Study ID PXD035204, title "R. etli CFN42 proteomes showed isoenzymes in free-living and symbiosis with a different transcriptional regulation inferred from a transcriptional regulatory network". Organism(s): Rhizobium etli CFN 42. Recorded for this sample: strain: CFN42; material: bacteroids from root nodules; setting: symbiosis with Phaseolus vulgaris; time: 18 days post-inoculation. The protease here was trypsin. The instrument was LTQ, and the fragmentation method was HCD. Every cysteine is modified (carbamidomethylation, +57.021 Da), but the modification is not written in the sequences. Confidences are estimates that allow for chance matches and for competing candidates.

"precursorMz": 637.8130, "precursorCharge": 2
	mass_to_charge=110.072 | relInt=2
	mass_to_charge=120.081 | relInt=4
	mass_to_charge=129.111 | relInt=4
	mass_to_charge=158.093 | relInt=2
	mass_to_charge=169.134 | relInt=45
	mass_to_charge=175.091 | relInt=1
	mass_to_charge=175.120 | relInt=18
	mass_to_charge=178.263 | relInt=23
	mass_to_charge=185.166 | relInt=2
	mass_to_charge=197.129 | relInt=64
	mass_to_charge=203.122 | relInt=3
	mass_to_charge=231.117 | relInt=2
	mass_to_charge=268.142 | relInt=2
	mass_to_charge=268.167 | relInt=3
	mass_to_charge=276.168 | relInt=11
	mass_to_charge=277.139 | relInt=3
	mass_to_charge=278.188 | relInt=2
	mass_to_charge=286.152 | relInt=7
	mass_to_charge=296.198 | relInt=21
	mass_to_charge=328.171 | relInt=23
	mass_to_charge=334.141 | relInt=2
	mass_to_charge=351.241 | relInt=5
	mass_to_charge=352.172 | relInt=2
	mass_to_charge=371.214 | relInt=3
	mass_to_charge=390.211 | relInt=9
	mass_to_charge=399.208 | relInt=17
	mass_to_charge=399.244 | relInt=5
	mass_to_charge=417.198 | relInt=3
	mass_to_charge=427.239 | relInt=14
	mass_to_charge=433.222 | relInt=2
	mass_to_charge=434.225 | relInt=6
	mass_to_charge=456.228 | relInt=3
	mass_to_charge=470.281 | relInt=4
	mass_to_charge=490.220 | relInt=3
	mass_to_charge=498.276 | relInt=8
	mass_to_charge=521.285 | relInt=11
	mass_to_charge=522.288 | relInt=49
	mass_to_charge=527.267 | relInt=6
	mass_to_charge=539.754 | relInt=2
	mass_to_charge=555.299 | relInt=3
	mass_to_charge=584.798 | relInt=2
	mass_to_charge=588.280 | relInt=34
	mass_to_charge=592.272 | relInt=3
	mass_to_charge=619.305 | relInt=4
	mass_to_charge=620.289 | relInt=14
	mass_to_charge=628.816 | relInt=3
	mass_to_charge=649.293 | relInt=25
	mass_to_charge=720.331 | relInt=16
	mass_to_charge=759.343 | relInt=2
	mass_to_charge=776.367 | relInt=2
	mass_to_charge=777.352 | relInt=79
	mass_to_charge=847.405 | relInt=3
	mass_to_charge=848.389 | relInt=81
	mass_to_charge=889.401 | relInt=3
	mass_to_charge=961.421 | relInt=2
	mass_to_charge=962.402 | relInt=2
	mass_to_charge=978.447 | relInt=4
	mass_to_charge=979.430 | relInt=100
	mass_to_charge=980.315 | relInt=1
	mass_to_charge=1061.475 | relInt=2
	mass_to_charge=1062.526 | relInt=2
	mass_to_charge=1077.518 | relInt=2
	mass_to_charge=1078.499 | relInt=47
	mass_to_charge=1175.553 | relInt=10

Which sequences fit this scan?
  VPVMAGAGSN[Deamidated]NTR: good

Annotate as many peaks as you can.
158.09 = y1-NH3, 169.13 = a2, 175.12 = y1, 197.13 = b2, 203.12 = internal VM-CO, 231.12 = internal VM, 276.17 = y2, 278.19 = b3-H2O, 296.20 = b3, 328.17 = internal PVM, 390.21 = y3, 399.21 = internal PVMA, 399.24 = a4, 427.24 = b4, 456.23 = internal PVMAG, 470.28 = a5, 490.22 = y10(2+), 498.28 = b5, 527.27 = internal PVMAGA, 539.75 = y11(2+), 555.30 = b6, 588.28 = y12(2+), 592.27 = y5, 649.29 = y6, 720.33 = y7, 759.34 = y8-H2O, 777.35 = y8, 848.39 = y9, 961.42 = y10-H2O, 962.40 = y10-NH3, 979.43 = y10, 1061.48 = y11-NH3, 1078.50 = y11, 1175.55 = y12

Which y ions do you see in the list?
y1, y2, y3, y5, y6, y7, y8, y9, y10, y11 and y12.

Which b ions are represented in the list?
b2, b3, b4, b5 and b6.

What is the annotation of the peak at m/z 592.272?
Assignment for m/z 592.272: y5, i.e. the last 5 residues (SNNTR), charge 1+.